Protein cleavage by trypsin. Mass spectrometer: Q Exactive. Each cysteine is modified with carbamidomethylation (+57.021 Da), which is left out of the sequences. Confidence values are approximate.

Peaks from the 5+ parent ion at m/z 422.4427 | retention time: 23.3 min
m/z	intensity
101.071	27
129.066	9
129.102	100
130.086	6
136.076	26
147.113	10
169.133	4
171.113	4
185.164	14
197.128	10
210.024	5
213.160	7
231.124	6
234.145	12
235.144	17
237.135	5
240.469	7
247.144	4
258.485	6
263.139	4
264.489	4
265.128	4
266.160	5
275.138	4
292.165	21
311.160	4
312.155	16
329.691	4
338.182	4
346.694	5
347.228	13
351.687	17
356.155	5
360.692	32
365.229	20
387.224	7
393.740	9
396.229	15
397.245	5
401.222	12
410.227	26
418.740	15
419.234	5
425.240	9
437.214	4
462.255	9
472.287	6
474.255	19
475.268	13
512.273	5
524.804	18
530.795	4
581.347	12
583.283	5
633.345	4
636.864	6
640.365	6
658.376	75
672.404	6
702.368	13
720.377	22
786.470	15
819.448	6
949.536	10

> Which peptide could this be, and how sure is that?
KHVPGGGSVQIVYKPVDLSK (0.99)

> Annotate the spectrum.
Imm-Q 101.071; y1-H2O 129.102; y1-NH3 130.086; Imm-Y 136.076; y1 147.113; int. VP-CO 169.133; int. IV-CO 185.164; int. VP 197.128; int. IV 213.160; y2 234.145; int. VY-CO 235.144; int. HV 237.135; int. VY 263.139; b2 266.160; int. YK 292.165; int. PVD 312.155; y6 2+ 329.691; y3 347.228; b8-H2O 2+ 351.687; int. PGGGS 356.155; b8 2+ 360.692; b3 365.229; b12 3+ 387.224; y7 2+ 393.740; b9-H2O 2+ 401.222; b9 2+ 410.227; int. PVDL 425.240; y4 462.255; b10 2+ 474.255; y8 2+ 475.268; int. PVDLS 512.273; y9 2+ 524.804; b11 2+ 530.795; y10 2+ 581.347; b7 633.345; y11-NH3 2+ 636.864; y6-H2O 640.365; y6 658.376; b8-H2O 702.368; b8 720.377; y7 786.470; b9 819.448; y8 949.536